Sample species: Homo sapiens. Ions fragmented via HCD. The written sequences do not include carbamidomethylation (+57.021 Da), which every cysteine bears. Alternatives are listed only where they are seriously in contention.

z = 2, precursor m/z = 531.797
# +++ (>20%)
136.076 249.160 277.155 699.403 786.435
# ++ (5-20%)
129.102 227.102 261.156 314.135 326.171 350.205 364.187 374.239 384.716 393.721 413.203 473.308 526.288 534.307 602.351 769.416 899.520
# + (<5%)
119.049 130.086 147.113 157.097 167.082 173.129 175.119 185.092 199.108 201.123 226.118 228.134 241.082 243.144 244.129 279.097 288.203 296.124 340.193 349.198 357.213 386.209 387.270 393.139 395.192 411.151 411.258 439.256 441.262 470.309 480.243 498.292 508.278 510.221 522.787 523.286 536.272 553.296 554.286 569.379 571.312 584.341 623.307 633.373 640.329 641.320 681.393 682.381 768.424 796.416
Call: YLSPEVLNK
Probability: 0.99
Formula: C49H79N11O15
Calculated mass: 1061.5757 Da
Protein: Serine/threonine-protein kinase PLK2 (PLK2, Q9NYY3)
Precursor neutral mass: 1061.579 Da
Order not shown by the fragments: none
Annotated peaks: y1-H2O = 129.10, y1-NH3 = 130.09, imm Y = 136.08, y1 = 147.11, int SP-CO = 157.10, int SP-H2O = 167.08, int LS-CO = 173.13, int SP = 185.09, int PE-CO = 199.11, int LS = 201.12, int PE = 227.10, int LN = 228.13, y2-H2O = 243.14, y2-NH3 = 244.13, a2 = 249.16, y2 = 261.16, b2 = 277.16, int SPE-H2O = 296.12, int SPE = 314.14, int PEV = 326.17, y6^2 = 350.21, y3-NH3 = 357.21, b3 = 364.19, y3 = 374.24, y7-H2O^2 = 384.72, y7^2 = 393.72, int SPEV = 413.20, int PEVL = 439.26, y8-H2O^2 = 441.26, y4 = 473.31, precursor-H2O^2 = 522.79, precursor-NH3^2 = 523.29, int PEVLN = 553.30, y5-H2O = 584.34, y5 = 602.35, y6-H2O = 681.39, y6-NH3 = 682.38, y6 = 699.40, y7-H2O = 768.42, y7-NH3 = 769.42, y7 = 786.44, y8 = 899.52